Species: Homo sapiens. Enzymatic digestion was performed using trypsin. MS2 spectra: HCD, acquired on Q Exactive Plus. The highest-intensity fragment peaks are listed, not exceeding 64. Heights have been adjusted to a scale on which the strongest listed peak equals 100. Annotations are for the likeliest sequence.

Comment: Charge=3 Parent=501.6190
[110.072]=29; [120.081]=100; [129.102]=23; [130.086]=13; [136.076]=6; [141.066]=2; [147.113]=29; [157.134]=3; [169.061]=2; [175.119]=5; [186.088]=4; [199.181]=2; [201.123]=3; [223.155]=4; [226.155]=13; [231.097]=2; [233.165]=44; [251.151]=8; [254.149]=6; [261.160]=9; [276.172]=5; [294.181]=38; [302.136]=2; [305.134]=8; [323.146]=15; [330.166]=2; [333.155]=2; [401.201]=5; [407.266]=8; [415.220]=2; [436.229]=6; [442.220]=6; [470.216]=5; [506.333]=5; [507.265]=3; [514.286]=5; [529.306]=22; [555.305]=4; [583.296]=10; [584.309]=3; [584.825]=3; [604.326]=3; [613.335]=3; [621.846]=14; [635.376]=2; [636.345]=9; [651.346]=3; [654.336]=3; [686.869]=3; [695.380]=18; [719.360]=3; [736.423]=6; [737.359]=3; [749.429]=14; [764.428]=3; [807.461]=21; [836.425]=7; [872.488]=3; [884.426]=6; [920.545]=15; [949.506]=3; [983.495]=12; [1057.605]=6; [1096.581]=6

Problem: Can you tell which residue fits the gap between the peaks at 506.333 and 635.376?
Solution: For a gap of 129.043, the match is glutamate (E), with residue mass 129.043.

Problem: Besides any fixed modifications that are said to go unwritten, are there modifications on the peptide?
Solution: No reportable modification.

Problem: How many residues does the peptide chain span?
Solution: Length: 13 residues.

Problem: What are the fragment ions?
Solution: Imm-H (110.072); Imm-F (120.081); y1-H2O (129.102); y1-NH3 (130.086); y1 (147.113); internal GQ (186.088); internal HL-CO (223.155); internal TE (231.097); a2 (233.165); internal HL (251.151); b2 (261.160); y2-H2O (276.172); y2 (294.181); internal ATE (302.136); internal GQH (323.146); internal TEV (330.166); internal FGQ (333.155); internal ATEV (401.201); y3 (407.266); internal LATE (415.220); internal GQHL (436.229); internal FGQH (470.216); y4 (506.333); y9^2 (529.306); a5 (555.305); b5 (583.296); y10-NH3^2 (584.825); y11-NH3^2 (613.335); y11^2 (621.846); y5 (635.376); y12-NH3^2 (686.869); y12^2 (695.380); y6 (736.423); y7 (807.461); y8 (920.545); y9 (1057.605); b10 (1096.581)

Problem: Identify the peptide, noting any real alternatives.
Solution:
- LFGQHLATEVIFK - 99%

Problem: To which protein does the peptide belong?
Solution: Torsin-1B (TOR1B, O14657), residues 76 to 88.